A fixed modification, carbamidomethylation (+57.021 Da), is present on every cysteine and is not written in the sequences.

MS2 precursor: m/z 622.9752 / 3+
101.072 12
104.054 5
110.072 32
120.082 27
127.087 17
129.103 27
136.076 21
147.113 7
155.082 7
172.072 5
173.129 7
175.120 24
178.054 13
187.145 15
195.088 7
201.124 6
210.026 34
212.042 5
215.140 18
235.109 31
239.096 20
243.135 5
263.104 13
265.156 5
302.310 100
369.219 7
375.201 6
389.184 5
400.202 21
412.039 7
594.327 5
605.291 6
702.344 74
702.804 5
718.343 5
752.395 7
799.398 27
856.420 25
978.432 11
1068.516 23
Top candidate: LTLEHGTMQGPPTEAER (almost certain)
PTMs: none; Formula: C78H127N23O28S; Theoretical neutral mass: 1865.8942 Da; Precursor mass error: +5.1 ppm; Explained intensity: 48%; Cleavages seen: 9 of 16; From protein: Gamma-tubulin complex component (TUBGCP2, A0ABI0NKK4); Position in protein: 813-829; Organism: Bos taurus; Observed mass: 1865.904 Da; Residues whose order the peaks leave open: L1-T2, L3-H5, G6-T7, M8-Q9, T13-E14, A15-E16
Fragment ions:
101.072 12 imm Q
104.054 5 imm M
110.072 32 imm H
120.082 27 ?
127.087 17 internal-GP-CO
129.103 27 ?
136.076 21 ?
147.113 7 ?
155.082 7 internal-GP
172.072 5 ?
173.129 7 ?
175.120 24 y1
178.054 13 ?
187.145 15 a2
195.088 7 internal-HG
201.124 6 ?
210.026 34 ?
212.042 5 ?
215.140 18 b2
235.109 31 ?
239.096 20 ?
243.135 5 internal-LE
263.104 13 ?
265.156 5 ?
302.310 100 ?
369.219 7 ?
375.201 6 y3
389.184 5 ?
400.202 21 y7²⁺
412.039 7 ?
594.327 5 b5
605.291 6 y5
702.344 74 y6
702.804 5 ?
718.343 5 ?
752.395 7 b7
799.398 27 y7
856.420 25 y8
978.432 11 ?
1068.516 23 b10

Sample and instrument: The material is from Bos taurus. The sample: material: in vitro matured oocytes (pool of 200). Proteins were subjected to digestion with trypsin. Run on Q Exactive.